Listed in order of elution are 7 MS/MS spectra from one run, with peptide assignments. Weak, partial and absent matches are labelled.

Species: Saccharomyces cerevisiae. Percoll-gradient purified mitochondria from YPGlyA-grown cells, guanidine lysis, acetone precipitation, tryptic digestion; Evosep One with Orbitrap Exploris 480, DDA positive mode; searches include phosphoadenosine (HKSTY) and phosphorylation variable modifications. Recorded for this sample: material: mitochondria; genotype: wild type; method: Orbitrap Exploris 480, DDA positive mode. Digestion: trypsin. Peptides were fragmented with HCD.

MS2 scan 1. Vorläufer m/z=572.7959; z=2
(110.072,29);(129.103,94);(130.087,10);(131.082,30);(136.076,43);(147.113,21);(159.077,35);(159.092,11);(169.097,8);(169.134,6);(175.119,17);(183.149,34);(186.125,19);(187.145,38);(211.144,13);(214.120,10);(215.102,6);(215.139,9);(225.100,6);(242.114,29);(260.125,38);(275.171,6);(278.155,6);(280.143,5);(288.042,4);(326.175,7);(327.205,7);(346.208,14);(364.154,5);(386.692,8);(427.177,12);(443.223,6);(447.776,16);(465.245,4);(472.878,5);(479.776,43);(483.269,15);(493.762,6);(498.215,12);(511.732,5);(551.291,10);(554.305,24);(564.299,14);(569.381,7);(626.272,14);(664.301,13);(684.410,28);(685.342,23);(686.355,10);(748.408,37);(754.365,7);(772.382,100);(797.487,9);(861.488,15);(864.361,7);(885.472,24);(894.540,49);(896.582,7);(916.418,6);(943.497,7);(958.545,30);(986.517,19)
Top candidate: SATLSMAHAGAK
Assignment confidence: 99%
Other candidates: none close
Ion assignments: 772.382 y8 | 129.103 y1-H2O | 260.125 b3 | 159.077 b2 | 131.082 a2 | 110.072 imm H | 242.114 b3-H2O | 554.305 y6 | 885.472 y9 | 685.342 y7 | 147.113 y1 | 986.517 y10 | 483.269 y5 | 346.208 y4 | 427.177 int(SMAH) | 130.087 y1-NH3 | 386.692 y8++ | 754.365 y8-H2O | 493.762 y10++ | 275.171 y3 | 280.143 int(AHA)

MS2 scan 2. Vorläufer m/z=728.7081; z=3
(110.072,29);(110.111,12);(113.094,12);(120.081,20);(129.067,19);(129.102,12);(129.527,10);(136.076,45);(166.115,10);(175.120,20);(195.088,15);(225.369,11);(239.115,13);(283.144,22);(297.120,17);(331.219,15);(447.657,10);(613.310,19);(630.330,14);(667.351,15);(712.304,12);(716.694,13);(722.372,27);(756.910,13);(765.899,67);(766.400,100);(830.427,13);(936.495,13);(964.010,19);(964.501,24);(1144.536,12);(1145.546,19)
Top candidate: QQGPLEPTVGNSTAITEERR via the M+1 peak
Assignment confidence: 85%
Other candidates: none of these (confidence 15%)
Ion assignments: 766.400 y14++ M+1 | 765.899 y14++ | 722.372 precursor-H2O+++ | 283.144 int(QGP) | 175.120 y1 | 964.010 y18++ | 297.120 b3-NH3 | 331.219 y2 | 830.427 y15++ | 756.910 y14-H2O++ | 239.115 b2-H2O | 166.115 y2++

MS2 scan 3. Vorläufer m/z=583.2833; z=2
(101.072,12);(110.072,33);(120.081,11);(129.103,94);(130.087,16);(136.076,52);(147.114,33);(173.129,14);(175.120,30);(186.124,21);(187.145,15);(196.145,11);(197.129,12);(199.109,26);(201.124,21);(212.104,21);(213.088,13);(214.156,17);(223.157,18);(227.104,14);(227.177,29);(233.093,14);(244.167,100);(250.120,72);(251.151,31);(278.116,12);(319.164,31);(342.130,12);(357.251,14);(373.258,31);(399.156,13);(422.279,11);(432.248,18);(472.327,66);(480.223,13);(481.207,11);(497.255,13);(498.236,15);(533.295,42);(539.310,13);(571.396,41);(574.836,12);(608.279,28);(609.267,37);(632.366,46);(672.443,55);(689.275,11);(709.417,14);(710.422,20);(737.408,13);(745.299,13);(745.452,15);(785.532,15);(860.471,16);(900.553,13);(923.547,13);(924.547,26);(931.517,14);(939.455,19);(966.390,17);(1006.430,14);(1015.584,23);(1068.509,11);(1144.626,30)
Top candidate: PEDTWDFKK
Assignment confidence: 70%
Other candidates: none of these (confidence 30%)
Ion assignments: 129.103 y1-H2O | 147.114 y1 | 199.109 a2 | 939.455 y7 | 130.087 y1-NH3 | 227.104 b2 | 342.130 b3 | 1068.509 y8 | 120.081 imm F | 422.279 y3

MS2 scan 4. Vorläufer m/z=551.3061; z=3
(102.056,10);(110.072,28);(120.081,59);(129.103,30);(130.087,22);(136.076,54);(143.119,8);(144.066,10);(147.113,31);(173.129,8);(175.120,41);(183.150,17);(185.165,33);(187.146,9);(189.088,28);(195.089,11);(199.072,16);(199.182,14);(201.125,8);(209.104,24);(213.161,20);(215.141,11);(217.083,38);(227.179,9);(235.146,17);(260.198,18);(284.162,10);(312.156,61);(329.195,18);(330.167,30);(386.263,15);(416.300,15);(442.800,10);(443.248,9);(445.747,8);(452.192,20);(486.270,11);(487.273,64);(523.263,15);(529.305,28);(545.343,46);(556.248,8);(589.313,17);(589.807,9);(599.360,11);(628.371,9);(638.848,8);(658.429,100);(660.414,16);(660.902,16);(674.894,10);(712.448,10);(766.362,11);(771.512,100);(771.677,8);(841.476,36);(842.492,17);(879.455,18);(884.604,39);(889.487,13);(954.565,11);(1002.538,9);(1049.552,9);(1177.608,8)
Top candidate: VLYVGAGILNHADGPR
Assignment confidence: 85%
Other candidates: none of these (confidence 15%)
Ion assignments: 136.076 imm Y | 175.120 y1 | 185.165 a2 | 110.072 imm H | 213.161 b2 | 879.455 y8 | 329.195 y3 | 589.313 y12++ | 766.362 y7 | 1049.552 y10 | 638.848 y13++ | 1177.608 y12

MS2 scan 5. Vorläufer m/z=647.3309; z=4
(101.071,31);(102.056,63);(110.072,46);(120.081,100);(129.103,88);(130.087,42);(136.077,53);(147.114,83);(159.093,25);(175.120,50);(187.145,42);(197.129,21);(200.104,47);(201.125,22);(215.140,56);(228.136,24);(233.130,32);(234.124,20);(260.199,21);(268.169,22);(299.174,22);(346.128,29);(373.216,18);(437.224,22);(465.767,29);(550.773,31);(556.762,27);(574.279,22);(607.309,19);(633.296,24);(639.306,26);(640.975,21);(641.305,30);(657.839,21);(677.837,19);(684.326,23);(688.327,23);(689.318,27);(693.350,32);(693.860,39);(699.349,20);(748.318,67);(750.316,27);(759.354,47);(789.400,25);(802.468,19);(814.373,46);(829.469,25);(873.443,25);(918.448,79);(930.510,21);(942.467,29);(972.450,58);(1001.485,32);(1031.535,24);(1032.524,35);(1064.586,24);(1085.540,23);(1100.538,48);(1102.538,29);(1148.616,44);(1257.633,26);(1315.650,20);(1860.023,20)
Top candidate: KEITTSEEIAQVATISAN(deam)GDSHVGK
Assignment confidence: 90%
Other candidates: none close
Ion assignments: 129.103 y1-H2O | 147.114 y1 | 918.448 b8 | 102.056 imm E | 972.450 y10 | 110.072 imm H | 814.373 y8 | 130.087 y1-NH3 | 101.071 imm Q | 346.128 int(SEE) | 1257.633 y13 | 789.400 b7 | 1031.535 b9 | 1085.540 y11 | 299.174 int(AQV) | 699.349 y7 | 607.309 b11-NH3++

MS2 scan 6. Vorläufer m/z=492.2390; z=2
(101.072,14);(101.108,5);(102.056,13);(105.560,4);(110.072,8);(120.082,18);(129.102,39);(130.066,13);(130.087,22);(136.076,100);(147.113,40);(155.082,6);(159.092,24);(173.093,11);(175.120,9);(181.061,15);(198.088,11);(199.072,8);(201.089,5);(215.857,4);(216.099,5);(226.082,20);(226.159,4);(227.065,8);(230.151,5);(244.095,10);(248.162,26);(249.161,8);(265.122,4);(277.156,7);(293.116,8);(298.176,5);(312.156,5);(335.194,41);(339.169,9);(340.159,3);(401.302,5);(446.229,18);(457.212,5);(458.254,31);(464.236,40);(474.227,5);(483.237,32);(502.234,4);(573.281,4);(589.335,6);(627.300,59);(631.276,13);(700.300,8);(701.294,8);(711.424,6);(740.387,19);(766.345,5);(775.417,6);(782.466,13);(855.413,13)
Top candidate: QDLYESTK
Assignment confidence: 99%
Other candidates: none close
Ion assignments: 136.076 imm Y | 627.300 y5 | 335.194 y3 | 147.113 y1 | 464.236 y4 | 129.102 y1-H2O | 483.237 precursor-H2O++ | 248.162 y2 | 130.087 y1-NH3 | 226.082 b2-H2O | 740.387 y6 | 446.229 y4-H2O | 101.072 a1 | 855.413 y7 | 631.276 b5-H2O | 102.056 imm E | 244.095 b2 | 339.169 b3-H2O | 227.065 b2-NH3 | 249.161 int(LY-CO) | 293.116 int(YE) | 277.156 int(LY) | 101.108 imm K | 230.151 y2-H2O | 216.099 a2 | 502.234 b4-H2O

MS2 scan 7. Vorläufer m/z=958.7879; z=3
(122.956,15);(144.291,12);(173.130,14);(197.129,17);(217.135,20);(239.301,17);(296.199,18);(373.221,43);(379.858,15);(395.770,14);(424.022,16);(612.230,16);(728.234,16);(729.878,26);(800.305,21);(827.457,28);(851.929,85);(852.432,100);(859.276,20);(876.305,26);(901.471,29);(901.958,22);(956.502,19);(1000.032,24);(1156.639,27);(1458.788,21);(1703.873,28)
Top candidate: unknown